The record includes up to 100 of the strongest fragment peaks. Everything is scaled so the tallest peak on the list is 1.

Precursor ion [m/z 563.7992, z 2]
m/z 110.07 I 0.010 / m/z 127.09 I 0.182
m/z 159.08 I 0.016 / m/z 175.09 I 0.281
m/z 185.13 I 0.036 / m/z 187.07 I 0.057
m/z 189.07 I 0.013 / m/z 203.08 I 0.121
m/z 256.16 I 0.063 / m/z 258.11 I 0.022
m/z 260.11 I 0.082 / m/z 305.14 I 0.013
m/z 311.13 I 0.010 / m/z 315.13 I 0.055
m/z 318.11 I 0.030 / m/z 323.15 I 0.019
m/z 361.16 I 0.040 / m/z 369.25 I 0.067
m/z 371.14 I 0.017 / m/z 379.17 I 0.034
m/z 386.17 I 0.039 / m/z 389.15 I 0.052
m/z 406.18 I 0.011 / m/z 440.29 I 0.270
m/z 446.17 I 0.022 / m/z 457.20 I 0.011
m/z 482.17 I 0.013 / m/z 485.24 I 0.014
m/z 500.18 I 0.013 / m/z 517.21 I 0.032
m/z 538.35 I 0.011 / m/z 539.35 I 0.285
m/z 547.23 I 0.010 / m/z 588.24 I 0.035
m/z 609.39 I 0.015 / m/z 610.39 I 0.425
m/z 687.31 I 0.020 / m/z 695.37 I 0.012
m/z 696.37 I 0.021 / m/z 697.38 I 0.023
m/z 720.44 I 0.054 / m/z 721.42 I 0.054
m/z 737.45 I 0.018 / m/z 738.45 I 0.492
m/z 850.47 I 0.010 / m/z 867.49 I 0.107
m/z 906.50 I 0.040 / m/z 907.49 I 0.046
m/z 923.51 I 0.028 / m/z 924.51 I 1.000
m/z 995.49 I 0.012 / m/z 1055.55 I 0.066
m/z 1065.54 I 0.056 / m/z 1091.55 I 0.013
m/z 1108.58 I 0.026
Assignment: AMGEQAVALAR[+10.0083]
Certainty: confident, 99%
Molecular formula: C40[13C]6H81N11[15N]4O15S
Precursor error: -0.1 ppm
Share of listed intensity explained: 86%
Bonds covered: 10 of 10
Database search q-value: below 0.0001
Protein's organism: Homo sapiens
Order not fixed by the main ion series: none
Fragment ions: 159.08 [int(GE-CO)] | 175.09 [a2] | 185.13 [y1] | 187.07 [int(GE)] | 189.07 [int(MG)] | 203.08 [b2] | 256.16 [y2] | 258.11 [int(EQ)] | 260.11 [b3] | 315.13 [int(GEQ)] | 318.11 [int(MGE)] | 361.16 [a4] | 369.25 [y3] | 371.14 [b4-H2O] | 386.17 [int(GEQA)] | 389.15 [b4] | 440.29 [y4] | 446.17 [int(MGEQ)] | 500.18 [b5-NH3] | 517.21 [b5] | 539.35 [y5] | 588.24 [b6] | 610.39 [y6] | 687.31 [b7] | 721.42 [y7-NH3] | 738.45 [y7] | 850.47 [y8-NH3] | 867.49 [y8] | 906.50 [y9-H2O] | 907.49 [y9-NH3] | 924.51 [y9] | 1055.55 [y10]

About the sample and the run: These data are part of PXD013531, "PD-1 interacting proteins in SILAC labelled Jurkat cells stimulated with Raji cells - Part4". Biological source: Homo sapiens. Recorded for this sample: strain: Jurkat T cells with heavy-labelled Raji B cells; material: PD-1-OST affinity-purified complexes from cell lysate; extract: Strep-Tactin affinity purification. Cleavage enzyme: trypsin. Tandem mass spectra were obtained on Orbitrap Fusion Lumos. These are deconvoluted peaks, so an ion of higher charge, the precursor included, can appear at its 1+ m/z.